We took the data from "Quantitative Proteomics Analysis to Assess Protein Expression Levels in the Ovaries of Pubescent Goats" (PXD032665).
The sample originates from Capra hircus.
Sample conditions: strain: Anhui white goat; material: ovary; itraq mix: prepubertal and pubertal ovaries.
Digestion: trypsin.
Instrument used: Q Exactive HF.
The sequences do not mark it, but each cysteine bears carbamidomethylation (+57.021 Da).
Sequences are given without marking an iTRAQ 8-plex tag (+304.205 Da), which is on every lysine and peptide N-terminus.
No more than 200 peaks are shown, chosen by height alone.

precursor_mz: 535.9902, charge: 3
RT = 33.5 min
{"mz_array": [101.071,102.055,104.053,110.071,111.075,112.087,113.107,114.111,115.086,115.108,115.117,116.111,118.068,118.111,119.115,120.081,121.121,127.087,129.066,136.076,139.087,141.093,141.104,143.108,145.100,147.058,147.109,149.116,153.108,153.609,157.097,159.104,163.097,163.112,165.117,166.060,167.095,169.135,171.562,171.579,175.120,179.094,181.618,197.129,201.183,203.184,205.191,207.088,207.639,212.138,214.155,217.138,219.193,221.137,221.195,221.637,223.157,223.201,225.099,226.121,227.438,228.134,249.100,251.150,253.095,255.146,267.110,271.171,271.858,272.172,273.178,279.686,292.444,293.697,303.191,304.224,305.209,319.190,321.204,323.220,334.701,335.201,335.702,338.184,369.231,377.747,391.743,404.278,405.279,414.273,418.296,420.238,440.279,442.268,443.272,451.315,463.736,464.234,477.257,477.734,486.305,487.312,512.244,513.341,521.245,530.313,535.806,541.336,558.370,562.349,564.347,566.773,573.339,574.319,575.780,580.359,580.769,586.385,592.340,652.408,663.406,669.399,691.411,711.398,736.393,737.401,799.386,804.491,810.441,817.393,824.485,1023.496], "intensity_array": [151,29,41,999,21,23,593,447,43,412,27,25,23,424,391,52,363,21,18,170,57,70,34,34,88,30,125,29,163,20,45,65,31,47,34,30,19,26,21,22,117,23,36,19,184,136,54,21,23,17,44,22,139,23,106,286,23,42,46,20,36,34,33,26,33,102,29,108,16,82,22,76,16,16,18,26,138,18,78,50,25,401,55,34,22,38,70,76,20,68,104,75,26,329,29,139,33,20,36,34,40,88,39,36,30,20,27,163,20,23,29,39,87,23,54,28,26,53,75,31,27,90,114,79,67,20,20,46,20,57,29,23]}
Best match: HVQIIMEK
Match confidence: 99%
Calculated monoisotopic mass: 1604.9534 Da
Error: -2.9 ppm
Share of listed intensity explained: 56%
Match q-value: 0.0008
Order taken from the database: none
What each peak is:
101.071 imm Q
102.055 imm E
104.053 imm M
110.071 imm H
111.075 imm H+i
113.107 tag reporter
114.111 tag reporter
115.108 tag reporter
115.117 tag reporter
116.111 tag reporter
118.111 tag reporter
119.115 tag reporter
121.121 tag reporter
221.637 b1(2+)
271.171 b2(2+)
305.209 cleaved tag
335.201 b3(2+)
335.702 b3(2+)+i
391.743 b4(2+)
414.273 a1
442.268 b1
443.272 b1+i
451.315 y1
513.341 a2
530.313 p-NH3(3+)
541.336 b2
562.349 y2-H2O
580.359 y2
669.399 b3
711.398 y3
824.485 y4